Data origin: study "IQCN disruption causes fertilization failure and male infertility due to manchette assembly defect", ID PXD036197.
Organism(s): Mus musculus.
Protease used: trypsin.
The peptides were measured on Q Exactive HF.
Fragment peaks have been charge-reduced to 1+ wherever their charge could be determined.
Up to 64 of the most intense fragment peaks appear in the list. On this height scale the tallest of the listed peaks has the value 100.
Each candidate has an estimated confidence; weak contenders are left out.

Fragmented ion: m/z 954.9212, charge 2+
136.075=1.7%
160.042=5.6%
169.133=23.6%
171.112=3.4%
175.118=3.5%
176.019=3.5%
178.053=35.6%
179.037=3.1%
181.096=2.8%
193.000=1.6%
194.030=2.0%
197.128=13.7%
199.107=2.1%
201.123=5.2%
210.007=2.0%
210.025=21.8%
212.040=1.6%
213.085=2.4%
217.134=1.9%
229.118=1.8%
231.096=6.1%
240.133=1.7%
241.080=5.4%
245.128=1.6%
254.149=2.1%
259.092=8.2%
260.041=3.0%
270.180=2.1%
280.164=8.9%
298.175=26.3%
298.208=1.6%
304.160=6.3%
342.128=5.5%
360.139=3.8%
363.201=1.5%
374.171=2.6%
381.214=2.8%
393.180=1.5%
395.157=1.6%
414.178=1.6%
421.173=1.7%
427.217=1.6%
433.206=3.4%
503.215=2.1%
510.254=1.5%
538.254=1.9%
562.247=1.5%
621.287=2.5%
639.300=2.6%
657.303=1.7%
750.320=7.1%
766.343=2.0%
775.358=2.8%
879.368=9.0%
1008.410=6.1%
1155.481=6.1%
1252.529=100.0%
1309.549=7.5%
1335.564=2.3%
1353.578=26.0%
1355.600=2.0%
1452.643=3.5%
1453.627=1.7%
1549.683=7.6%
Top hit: EETPVTPFEESTEEER 99%
Chemical formula: C80H121N19O35; Monoisotopic mass: 1907.8272 Da; Taxon: Mus musculus; Residues whose order the peaks leave open: S11-T12
Assigned peaks: 175.12 y1+; 304.16 y2+; 433.21 y3+; 562.25 y4+; 750.32 y6+; 879.37 y7+; 1008.41 y8+; 1155.48 y9+; 1252.53 y10+; 1353.58 y11+; 1452.64 y12+; 1549.68 y13+; 775.36 y13++; 259.09 b2+; 360.14 b3+; 657.30 b6+; 1335.56 y11-H2O+; 766.34 y13-H2O++; 241.08 b2-H2O+; 342.13 b3-H2O+; 538.25 b5-H2O+; 639.30 b6-H2O+; 231.10 a2+; 169.13 internal PV-CO; 171.11 internal TP-CO; 181.10 internal TP-H2O; 197.13 internal PV; 199.11 internal TP; 201.12 internal VT; 217.13 internal PF-CO; 245.13 internal PF; 280.16 internal TPV-H2O; 298.18 internal TPV; 374.17 internal PFE; 427.22 internal ETPV; 503.22 internal PFEE